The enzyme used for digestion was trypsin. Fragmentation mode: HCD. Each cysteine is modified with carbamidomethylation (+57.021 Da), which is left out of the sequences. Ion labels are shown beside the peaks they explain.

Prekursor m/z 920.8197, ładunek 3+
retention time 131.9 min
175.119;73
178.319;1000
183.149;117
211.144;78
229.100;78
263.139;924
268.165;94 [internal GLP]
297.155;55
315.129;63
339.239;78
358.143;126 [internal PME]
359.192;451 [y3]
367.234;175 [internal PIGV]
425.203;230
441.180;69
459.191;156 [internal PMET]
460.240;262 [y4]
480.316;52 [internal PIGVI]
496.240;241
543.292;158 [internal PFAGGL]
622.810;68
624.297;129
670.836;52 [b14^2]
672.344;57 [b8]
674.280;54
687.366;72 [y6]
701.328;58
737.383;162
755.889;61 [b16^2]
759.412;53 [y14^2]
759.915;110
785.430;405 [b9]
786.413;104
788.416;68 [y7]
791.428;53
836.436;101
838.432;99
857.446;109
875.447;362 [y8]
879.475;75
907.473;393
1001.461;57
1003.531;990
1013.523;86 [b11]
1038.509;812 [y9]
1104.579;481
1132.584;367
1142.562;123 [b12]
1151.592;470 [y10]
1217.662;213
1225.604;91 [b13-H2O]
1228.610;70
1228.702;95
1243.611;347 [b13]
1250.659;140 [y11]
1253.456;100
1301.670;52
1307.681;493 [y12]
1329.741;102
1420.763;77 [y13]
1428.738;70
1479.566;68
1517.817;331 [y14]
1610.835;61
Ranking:
1) GGKPFAGGLPMETPIGVIYSTNITPDK, fairly confident
Mods: none
Molecular formula: C125H198N30O38S
Precursor error: +6.1 ppm
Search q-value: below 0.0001
Measured neutral mass: 2759.437 Da
Residues the ladder does not order: G1-G8, P10-M11, N22-I23, P25-K27